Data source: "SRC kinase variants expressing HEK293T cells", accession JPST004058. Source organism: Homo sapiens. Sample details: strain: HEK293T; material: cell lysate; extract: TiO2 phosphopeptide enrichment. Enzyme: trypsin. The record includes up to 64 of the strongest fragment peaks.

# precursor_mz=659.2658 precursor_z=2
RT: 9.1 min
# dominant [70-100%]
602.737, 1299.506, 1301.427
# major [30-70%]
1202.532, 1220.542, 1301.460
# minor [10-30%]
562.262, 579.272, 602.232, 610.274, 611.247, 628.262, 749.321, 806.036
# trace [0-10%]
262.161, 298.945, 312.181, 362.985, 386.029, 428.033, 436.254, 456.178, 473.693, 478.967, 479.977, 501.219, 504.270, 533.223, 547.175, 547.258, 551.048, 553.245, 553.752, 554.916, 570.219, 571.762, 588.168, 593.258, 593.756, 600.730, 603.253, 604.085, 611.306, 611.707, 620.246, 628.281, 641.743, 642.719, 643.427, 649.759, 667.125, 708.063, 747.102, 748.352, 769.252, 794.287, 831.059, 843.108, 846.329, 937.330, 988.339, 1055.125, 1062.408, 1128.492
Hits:
#1 QQDTPGS[+79.9663]PDHR (confidence 0.75)
#2 QQDT[+79.9663]PGSPDHR (confidence 0.15)
Protein's organism: Homo sapiens | Neutral mass: 1316.517 Da
Fragment ions for the first candidate: 312.181 (y2), 473.693 (y8^2+), 794.287 (b7), 456.178 (b4-17), 988.339 (b9-18), 610.274 (prec-98^2+)